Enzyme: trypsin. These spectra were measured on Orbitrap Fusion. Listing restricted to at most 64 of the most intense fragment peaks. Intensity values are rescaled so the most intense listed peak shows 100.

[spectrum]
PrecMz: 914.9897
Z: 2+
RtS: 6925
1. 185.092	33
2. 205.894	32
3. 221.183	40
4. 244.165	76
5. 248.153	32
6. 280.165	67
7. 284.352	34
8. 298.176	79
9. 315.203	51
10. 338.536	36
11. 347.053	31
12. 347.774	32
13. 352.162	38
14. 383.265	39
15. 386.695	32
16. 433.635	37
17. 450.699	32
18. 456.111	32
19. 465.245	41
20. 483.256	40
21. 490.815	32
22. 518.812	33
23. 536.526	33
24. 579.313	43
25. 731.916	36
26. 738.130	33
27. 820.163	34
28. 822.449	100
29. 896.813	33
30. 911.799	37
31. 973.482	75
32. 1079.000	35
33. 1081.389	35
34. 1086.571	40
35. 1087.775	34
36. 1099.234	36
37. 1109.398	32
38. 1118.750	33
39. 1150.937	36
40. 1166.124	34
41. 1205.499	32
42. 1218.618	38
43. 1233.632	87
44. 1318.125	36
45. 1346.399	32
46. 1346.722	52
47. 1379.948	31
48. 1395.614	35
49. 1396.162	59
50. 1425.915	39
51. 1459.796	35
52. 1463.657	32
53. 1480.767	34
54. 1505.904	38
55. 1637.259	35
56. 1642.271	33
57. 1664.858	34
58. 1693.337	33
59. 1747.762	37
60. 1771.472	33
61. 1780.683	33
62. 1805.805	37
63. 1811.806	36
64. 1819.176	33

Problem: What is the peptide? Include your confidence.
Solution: NAPSIIFIDEVDSIAPK 99%

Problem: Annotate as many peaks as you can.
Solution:
- y2, 244.165
- y3-NH3, 298.176
- y3, 315.203
- b4-H2O, 352.162
- b5-H2O, 465.245
- b5, 483.256
- b6-NH3, 579.313
- y15 2+, 822.449
- y9, 973.482
- y10, 1086.571
- y11, 1233.632
- y12, 1346.722
- y13, 1459.796
- b16-H2O, 1664.858

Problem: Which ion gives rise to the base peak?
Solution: m/z 822.449 = y15 2+; the last 15 residues (PSIIFIDEVDSIAPK), charge 2+.

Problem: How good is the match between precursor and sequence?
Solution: m/z (calc) = 914.9882; error = +1.6 ppm.

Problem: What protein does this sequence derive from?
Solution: Uncharacterized protein (CHLRE_06g269950v5, A8HW56), residues 303 to 319.

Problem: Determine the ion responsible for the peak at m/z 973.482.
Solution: The peak at m/z 973.482 belongs to y9, i.e. the last 9 residues (DEVDSIAPK), charge 1+.